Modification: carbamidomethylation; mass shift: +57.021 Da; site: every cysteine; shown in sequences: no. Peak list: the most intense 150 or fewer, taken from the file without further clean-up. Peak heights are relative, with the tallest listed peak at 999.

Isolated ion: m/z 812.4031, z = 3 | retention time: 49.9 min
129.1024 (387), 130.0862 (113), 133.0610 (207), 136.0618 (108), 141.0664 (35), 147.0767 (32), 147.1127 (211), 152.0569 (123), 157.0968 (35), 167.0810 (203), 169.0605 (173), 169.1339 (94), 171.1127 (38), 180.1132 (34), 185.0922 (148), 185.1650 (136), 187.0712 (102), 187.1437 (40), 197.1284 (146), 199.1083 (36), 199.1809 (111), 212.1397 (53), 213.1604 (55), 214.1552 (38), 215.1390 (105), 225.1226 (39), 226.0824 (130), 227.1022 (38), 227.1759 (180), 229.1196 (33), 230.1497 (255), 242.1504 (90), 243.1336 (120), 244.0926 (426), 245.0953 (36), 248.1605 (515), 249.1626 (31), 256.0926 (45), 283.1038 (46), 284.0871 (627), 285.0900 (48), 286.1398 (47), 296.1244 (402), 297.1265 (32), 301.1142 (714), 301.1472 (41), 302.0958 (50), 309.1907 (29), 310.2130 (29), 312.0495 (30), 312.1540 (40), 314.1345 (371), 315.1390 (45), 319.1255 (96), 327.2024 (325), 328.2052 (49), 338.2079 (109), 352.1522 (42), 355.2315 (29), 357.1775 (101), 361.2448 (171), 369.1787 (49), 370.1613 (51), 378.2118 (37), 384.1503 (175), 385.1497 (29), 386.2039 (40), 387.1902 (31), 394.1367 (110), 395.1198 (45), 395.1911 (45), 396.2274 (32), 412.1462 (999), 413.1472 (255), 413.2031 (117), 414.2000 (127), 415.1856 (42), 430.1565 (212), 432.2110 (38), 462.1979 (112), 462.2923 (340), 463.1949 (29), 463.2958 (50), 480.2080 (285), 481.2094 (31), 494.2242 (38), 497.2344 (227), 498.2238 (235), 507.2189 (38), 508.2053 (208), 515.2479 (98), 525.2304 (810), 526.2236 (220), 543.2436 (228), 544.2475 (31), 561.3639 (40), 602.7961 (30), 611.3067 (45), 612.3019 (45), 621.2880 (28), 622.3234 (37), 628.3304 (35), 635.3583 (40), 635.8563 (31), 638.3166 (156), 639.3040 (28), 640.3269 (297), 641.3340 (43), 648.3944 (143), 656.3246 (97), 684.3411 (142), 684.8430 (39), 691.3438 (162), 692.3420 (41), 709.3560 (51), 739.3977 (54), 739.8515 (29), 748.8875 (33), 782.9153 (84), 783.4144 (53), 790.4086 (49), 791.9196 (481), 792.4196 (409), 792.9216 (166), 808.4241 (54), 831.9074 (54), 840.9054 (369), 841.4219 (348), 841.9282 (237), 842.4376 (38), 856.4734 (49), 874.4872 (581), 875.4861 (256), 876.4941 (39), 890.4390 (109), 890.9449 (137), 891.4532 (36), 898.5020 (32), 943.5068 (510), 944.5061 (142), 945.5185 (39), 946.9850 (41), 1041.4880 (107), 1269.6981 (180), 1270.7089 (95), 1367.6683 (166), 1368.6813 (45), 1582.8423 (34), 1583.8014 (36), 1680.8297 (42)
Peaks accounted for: 147.1127 is y1, 248.1605 is y2, 361.2448 is y3, 462.2923 is y4, 561.3639 is y5, 648.3944 is y6, 874.4872 is y8, 1041.4880 is y9, 1367.6683 is y12, 684.3411 is y12^2+, 1680.8297 is y15, 840.9054 is y15^2+, 890.4390 is y16^2+, 946.9850 is y17^2+, 187.0712 is b2, 302.0958 is b3, 430.1565 is b4, 543.2436 is b5, 656.3246 is b6, 129.1024 is y1-H2O, 130.0862 is y1-NH3, 230.1497 is y2-H2O, 856.4734 is y8-H2O, 943.5068 is y9-H3PO4, 1269.6981 is y12-H3PO4, 635.3583 is y12-H3PO4^2+, 739.8515 is y13-H2O^2+, 1582.8423 is y15-H3PO4, 791.9196 is y15-H3PO4^2+, 831.9074 is y15-H2O^2+, 169.0605 is b2-H2O, 284.0871 is b3-H2O, 412.1462 is b4-H2O, 525.2304 is b5-H2O, 638.3166 is b6-H2O, 639.3040 is b6-NH3, 515.2479 is a5, 628.3304 is a6, 157.0968 is internal-PS-CO, 167.0810 is internal-PS-H2O, 169.1339 is internal-VP-CO, 171.1127 is internal-PT-CO, 185.0922 is internal-PS, 185.1650 is internal-IV-CO, 187.1437 is internal-TL-CO, 197.1284 is internal-VP, 199.1083 is internal-PT, 199.1809 is internal-LI-CO, 213.1604 is internal-IV, 214.1552 is internal-QL-CO, 215.1390 is internal-TL, 227.1022 is internal-EP, 227.1759 is internal-LI, 242.1504 is internal-QL, 244.0926 is internal-DQ, 296.1244 is internal-PSE-H2O, 301.1142 is internal-GDQ, 309.1907 is internal-PTK-H2O, 310.2130 is internal-IVP, 314.1345 is internal-PSE, 327.2024 is internal-PTK, 355.2315 is internal-QLI, 357.1775 is internal-DQL, 413.2031 is internal-VPSE, 414.2000 is internal-GDQL, 640.3269 is internal-PSEPTK, 245.0953 is internal-DQ M+1, 249.1626 is y2 M+1, 285.0900 is b3-H2O M+1, 297.1265 is internal-PSE-H2O M+1, 315.1390 is internal-PSE M+1, 328.2052 is internal-PTK M+1, 413.1472 is b4-H2O M+1, 463.2958 is y4 M+1, 544.2475 is b5 M+1, 635.8563 is y12-H3PO4^2+ M+1, 641.3340 is internal-PSEPTK M+1, 684.8430 is y12^2+ M+1, 792.4196 is y15-H3PO4^2+ M+1, 792.9216 is y15-H3PO4^2+ M+2, 875.4861 is y8 M+1, 876.4941 is y8 M+2, 890.9449 is y16^2+ M+1, 891.4532 is y16^2+ M+2, 944.5061 is y9-H3PO4 M+1, 1270.7089 is y12-H3PO4 M+1, 1368.6813 is y12 M+1
Top hit: EGDQLIVPSEPTKS(ph)PESVTLTK (high, 99%)
PTMs: phosphorylation on S14
Calculated mass: 2434.1880 Da
Precursor error: -0.2 ppm
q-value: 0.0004
Protein: DNA ligase 1 (Lig1, P37913)
Protein's organism: Mus musculus
Observed mass: 2434.187 Da
Order not shown by the fragments: E1-G2, P8-E10, P11-K13, P15-E16

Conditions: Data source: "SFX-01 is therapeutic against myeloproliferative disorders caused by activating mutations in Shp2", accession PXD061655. Derived from Mus musculus. The sample: material: CD11b+ myeloid bone marrow cells; genotype: Ptpn11 D61G heterozygous; time: 2 h; medium: serum-free medium; extract: TiO2-enriched phosphopeptides. For digestion, trypsin was used. Spectra were acquired on Q Exactive.